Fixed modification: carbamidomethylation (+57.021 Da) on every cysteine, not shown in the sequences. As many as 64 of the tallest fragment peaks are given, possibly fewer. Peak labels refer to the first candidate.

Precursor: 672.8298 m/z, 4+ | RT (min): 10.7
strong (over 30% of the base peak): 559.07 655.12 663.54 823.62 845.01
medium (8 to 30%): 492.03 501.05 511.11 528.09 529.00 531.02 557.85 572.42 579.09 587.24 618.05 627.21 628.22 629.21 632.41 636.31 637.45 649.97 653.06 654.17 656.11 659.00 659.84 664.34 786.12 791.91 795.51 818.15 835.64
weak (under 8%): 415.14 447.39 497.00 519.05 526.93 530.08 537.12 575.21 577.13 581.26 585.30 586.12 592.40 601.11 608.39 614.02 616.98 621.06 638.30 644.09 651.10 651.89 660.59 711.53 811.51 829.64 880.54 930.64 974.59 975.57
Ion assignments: 627.21 is y6-18 | 637.45 is y13^2+ | 795.51 is y16^2+ | 845.01 is y17^2+ | 880.54 is y18^2+ | 974.59 is y20^2+
Top hit: ALLASTAISTAVDNSGSGDKPSSVSHSE 99%
Formula: C110H182N32O46
Monoisotopic mass: 2687.2886 Da
Precursor error: +0.6 ppm
Bonds covered: 5 of 27
From protein: MAGE family member A13 (Magea13, Q99PA7)
Residues: 293-320
Organism: Mus musculus
Residues whose order the peaks leave open: A1-I8, S9-T10, D13-S15, G16-E28

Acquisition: Organism of origin: Mus musculus. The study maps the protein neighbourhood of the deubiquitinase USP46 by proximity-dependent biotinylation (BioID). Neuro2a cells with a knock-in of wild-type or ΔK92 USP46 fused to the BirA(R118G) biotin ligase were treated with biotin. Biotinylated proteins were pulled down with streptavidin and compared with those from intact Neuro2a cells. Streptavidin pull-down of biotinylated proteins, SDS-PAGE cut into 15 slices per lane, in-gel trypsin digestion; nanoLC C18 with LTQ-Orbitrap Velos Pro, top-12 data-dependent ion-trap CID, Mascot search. Recorded for this sample: strain: Neuro2a; material: cells; treatment: biotin; extract: streptavidin pull-down, SDS-PAGE gel slice, in-gel trypsin digest; method: nanoLC C18, LTQ-Orbitrap Velos Pro, data-dependent CID. Protease used: trypsin. Fragment m/z values are accurate only to about 0.5.